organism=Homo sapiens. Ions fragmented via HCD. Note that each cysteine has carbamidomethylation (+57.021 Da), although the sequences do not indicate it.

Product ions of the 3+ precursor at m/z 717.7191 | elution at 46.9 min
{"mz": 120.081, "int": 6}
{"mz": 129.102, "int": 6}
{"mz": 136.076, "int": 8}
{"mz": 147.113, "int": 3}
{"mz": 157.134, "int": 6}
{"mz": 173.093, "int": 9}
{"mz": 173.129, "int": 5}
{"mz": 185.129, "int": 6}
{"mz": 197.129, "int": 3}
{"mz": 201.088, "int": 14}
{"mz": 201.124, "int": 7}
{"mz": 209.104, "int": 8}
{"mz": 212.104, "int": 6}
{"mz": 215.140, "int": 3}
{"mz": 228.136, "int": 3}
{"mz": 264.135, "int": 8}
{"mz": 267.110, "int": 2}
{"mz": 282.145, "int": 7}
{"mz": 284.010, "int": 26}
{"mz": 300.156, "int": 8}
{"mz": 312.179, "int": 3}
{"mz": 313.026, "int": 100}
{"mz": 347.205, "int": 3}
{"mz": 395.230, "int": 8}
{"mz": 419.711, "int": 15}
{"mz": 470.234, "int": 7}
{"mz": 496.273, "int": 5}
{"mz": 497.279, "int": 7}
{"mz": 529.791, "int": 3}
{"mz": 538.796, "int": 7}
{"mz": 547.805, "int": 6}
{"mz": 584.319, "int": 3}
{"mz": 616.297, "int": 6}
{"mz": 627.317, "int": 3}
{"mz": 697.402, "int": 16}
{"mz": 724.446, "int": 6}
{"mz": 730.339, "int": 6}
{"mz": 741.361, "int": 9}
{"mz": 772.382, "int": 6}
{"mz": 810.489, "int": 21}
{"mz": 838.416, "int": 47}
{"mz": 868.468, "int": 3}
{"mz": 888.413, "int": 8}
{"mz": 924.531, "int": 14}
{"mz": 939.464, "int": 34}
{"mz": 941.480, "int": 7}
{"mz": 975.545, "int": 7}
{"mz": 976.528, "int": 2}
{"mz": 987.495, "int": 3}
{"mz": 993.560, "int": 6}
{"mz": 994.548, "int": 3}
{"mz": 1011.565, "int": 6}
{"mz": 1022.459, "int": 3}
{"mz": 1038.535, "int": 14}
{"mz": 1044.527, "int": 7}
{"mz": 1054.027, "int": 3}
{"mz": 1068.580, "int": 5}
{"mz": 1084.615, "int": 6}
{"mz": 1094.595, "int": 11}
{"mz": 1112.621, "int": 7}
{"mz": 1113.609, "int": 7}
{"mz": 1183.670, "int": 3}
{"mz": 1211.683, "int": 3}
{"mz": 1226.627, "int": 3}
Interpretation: SIGGAKAIINSTVTPNMTFTK
ID confidence: fairly high
PTMs: none
Chemical formula: C94H159N25O30S
Error: -2.4 ppm
Matched intensity: 31%
Bonds covered: 10 of 20
Protein match: Homer protein homolog 3 (HOMER3, Q9NSC5)
Residues: 52-72
Taxon: Homo sapiens
Neutral mass: 2150.135 Da
Peaks accounted for: {"Imm-F": 120.081, "y1-H2O": 129.102, "y1": 147.113, "a2": 173.129, "b2": 201.124, "int(IGG)": 228.136, "y3": 395.230, "y7++": 419.711, "y8++": 470.234, "y4": 496.273, "b6-NH3": 497.279, "y5": 627.317, "y6": 741.361, "y7": 838.416, "y8": 939.464, "y9": 1038.535, "y11": 1226.627}